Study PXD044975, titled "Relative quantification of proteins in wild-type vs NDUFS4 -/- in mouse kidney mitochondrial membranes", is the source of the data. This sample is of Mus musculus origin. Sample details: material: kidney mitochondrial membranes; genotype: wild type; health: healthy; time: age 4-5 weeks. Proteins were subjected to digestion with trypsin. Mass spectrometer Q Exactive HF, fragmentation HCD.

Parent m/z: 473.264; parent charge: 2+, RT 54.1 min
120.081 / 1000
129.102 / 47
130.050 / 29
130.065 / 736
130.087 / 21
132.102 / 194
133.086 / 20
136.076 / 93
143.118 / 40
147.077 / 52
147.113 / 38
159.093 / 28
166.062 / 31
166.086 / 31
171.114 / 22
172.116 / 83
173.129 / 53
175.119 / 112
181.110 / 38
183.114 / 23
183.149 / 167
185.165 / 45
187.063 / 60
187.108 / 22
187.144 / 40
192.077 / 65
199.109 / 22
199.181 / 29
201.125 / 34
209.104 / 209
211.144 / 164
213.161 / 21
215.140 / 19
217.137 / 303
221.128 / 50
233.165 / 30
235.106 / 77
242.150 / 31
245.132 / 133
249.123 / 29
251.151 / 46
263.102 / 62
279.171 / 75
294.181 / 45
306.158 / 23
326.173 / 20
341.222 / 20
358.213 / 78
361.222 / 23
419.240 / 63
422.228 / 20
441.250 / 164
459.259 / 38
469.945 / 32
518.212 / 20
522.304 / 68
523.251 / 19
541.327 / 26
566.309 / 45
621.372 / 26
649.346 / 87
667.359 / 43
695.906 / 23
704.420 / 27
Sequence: AHPLFTFL
Confidence: 0.99
Formula: C48H68N10O10
Theoretical neutral mass: 944.5120 Da
Share of listed intensity explained: 35%
Protein match: Glutathione peroxidase 1 (Gpx1, P11352)
Residues: 120-127
Species: Mus musculus
Neutral mass: 944.513 Da
Peptide ends: one end was not made by the enzyme
Order not fixed by the main ion series: A1-H2
Labelled peaks:
132.102	y1
279.171	y2
209.104	b2
306.158	b3
419.240	b4
566.309	b5
667.359	b6
649.346	b6-H2O
181.110	a2
358.213	int. PLF
459.259	int. PLFT
120.081	imm F